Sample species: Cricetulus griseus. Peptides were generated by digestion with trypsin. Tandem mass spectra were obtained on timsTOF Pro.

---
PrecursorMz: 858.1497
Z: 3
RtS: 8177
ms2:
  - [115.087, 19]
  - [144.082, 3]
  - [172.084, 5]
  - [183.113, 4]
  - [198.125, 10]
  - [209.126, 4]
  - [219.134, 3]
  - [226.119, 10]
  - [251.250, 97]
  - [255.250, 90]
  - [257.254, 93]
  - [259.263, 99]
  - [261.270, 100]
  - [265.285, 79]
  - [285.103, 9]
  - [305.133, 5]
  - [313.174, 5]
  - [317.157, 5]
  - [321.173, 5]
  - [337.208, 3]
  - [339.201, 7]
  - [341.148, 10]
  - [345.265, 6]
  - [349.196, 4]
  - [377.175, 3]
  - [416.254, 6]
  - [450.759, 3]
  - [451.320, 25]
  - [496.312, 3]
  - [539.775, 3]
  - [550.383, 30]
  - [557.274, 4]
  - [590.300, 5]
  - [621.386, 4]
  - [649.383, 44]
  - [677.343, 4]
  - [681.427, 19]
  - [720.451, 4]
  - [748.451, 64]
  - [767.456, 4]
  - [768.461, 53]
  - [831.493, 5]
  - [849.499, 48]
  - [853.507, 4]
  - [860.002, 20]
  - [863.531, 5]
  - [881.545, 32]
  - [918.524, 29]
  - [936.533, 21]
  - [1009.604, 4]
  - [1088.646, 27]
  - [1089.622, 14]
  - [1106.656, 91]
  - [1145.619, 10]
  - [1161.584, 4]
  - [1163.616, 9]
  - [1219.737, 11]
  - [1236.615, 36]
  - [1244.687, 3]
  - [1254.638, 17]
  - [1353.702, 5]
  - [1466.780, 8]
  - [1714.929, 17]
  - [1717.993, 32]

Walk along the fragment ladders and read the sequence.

The precursor has m/z 858.1497 and charge 3+, which gives a neutral mass of 2571.427 Da.

Start at 19.018 (water plus a proton) and follow the y series from the C-terminus:
y1 451.320: +432.302 = K(+304.21)
y2 550.383: +99.063 = V
y3 681.427: +131.044 = M
y4 768.461: +87.034 = S
y5 881.545: +113.084 = L/I
y6 1009.604: +128.059 = Q
y7 1106.656: +97.052 = P
y8 1219.737: +113.081 = L/I
Between the last y ion and the whole peptide (MH+): 1352.70 = a gap that this step does not resolve

Start at 1.007 (a proton) and follow the b series from the N-terminus:
b? 649.383: +648.376 = a gap that this step does not resolve
b? 748.451: +99.068 = V
b? 849.499: +101.048 = T
b? 936.533: +87.034 = S
b? 1254.638: +318.105 = a gap that this step does not resolve
b? 1353.702: +99.064 = V
b? 1466.780: +113.078 = L/I

Reading, N- to C-terminus: <648.376>VTS<318.105>VLPQLSMVK[+304.2071] (unresolved stretches are given as masses). I and L are not distinguished.

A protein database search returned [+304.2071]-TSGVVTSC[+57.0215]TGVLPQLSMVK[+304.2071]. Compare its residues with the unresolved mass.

[+304.2071]-TSGV weighs 648.377, for the gap of 648.376.
C[+57.0215]TG weighs 318.100, for the gap of 318.105.
Peptide mass: 2571.426 Da (calculated).

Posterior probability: 99%
Annotated peaks:
ion	m/z
internal PQ-CO	198.13
internal PQ	226.12
internal LPQ	339.20
y1	451.32
y2	550.38
internal PQLSM	557.27
a4	621.39
b4	649.38
y3	681.43
b5	748.45
y4	768.46
b6-H2O	831.49
b6	849.50
y5-H2O	863.53
y5	881.55
b7-H2O	918.52
b7	936.53
y6	1009.60
y7-H2O	1088.65
y7-NH3	1089.62
y7	1106.66
y8	1219.74
b10-H2O	1236.62
b10	1254.64
b11	1353.70
b12	1466.78